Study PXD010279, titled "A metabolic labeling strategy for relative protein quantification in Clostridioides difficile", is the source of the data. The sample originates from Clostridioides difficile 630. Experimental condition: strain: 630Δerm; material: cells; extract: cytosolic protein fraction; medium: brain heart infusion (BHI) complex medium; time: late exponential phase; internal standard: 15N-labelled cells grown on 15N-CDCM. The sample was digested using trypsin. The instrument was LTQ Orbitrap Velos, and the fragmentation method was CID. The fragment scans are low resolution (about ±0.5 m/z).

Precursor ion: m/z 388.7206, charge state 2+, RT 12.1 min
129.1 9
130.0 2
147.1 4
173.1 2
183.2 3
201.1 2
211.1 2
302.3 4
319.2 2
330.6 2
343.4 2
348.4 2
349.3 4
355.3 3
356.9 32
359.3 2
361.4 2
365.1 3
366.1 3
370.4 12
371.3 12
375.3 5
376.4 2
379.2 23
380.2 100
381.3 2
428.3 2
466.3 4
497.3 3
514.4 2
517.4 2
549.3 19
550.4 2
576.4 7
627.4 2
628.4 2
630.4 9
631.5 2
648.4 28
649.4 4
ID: KVAEAMK (95%)
Molecular formula: C33H61N9O10S; Share of listed intensity explained: 25%; Cleavages seen: 4 of 6; Source protein: NAD-specific glutamate dehydrogenase (gluD, P27346); Residues: 410-416; Protein's organism: Clostridioides difficile; Precursor neutral mass: 775.427 Da; Order not fixed by the main ion series: A3-E4, A5-M6
What each peak is:
mz,ion
147.1,y1
349.3,y3
549.3,y5
648.4,y6
428.3,b4
630.4,b6
129.1,y1-18
550.4,y5+i
649.4,y6+i